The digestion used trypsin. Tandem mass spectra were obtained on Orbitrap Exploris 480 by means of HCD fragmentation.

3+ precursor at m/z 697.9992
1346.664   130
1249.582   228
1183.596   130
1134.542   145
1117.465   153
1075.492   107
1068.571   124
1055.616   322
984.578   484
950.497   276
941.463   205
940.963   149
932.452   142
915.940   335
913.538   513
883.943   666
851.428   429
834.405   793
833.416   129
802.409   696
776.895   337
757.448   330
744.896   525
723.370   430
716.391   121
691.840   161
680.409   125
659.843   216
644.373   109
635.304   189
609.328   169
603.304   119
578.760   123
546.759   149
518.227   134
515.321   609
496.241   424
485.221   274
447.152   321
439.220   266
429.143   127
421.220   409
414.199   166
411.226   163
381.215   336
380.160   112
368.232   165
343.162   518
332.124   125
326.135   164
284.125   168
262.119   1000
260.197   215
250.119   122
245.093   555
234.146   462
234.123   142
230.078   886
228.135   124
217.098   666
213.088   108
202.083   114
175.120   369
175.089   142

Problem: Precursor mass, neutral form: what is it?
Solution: With 1.00728 as the proton mass, (m/z − 1.00728) × 3 = 2090.976 Da.

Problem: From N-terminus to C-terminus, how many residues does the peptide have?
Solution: Peptide length = 17 residues.

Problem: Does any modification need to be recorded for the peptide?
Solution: Yes. What should be reported: deamidation on N4 and oxidation on M16.

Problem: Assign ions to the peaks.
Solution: y1 175.120; y3 485.221; y9++ 578.760; y10++ 635.304; y11++ 691.840; y13++ 776.895; y14++ 834.405; y15++ 915.940; b2 262.119; y3-CH4SO 421.220; y9-CH4SO++ 546.759; y10-CH4SO++ 603.304; y11-CH4SO++ 659.843; y13-CH4SO++ 744.896; y14-CH4SO++ 802.409; y15-CH4SO++ 883.943; b2-NH3 245.093; a2 234.123

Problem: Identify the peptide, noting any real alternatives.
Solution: FNYN[+0.9840]GLLIGRDEVDYM[+15.9949]R
Match probability: 0.99

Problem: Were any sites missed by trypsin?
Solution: Cleavage did not occur after R10; the total is 1.

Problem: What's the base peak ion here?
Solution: The annotation at m/z 262.119 is b2, which stands for the first 2 residues (FN), charge 1+.

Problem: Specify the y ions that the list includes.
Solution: y1, y3, y9, y10, y11, y13, y14 and y15.

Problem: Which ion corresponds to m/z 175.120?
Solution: At m/z 175.120 the ion is y1, which denotes the last residue (R), charge 1+.